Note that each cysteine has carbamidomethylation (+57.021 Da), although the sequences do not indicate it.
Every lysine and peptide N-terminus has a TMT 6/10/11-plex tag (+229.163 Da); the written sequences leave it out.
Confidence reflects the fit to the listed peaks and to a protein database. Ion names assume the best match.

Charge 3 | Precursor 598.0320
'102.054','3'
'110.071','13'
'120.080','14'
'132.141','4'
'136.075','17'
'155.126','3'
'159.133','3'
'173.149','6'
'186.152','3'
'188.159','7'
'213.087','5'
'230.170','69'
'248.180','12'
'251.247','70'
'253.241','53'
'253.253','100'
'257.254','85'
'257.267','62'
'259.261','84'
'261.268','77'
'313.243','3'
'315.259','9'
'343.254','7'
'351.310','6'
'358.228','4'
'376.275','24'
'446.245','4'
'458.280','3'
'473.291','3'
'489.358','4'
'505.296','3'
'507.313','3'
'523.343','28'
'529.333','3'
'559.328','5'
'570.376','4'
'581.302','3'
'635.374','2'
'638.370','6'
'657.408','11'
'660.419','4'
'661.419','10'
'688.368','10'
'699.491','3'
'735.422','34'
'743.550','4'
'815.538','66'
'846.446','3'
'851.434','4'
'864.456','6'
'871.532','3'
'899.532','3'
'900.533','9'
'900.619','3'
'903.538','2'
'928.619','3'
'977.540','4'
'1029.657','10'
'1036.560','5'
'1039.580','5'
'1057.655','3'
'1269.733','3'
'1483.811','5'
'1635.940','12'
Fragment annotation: 376.275 -> y1; 523.343 -> y2; 638.370 -> y3; 735.422 -> y4; 864.456 -> y5; 977.540 -> y6; 343.254 -> b1; 815.538 -> b3; 928.619 -> b4; 1057.655 -> b5; 529.333 -> b5^2; 1269.733 -> b7; 635.374 -> b7^2; 846.446 -> y5-H2O; 315.259 -> a1; 900.619 -> a4; 102.054 -> imm(E); 120.080 -> imm(F); 230.170 -> whole tag
Matches: {"LKDIEPDFK": "99%"}
PTMs: only the fixed ones | Molecular formula: C75[13C]12H141N14[15N]3O22 | Theoretical neutral mass: 1791.0751 Da | Explained intensity: 28% | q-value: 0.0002 | Order not shown by the fragments: K2-D3

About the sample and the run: Species: Mytilus galloprovincialis. Experimental condition: material: oocytes; multiplexed conditions: seawater control, DMSO 1.5 M, ethylene glycol 1.5 M, each cryoprotectant with flash freezing or monitored slow freezing; fraction: 5. Digestion was done with trypsin. The instrument used was LTQ Orbitrap Elite.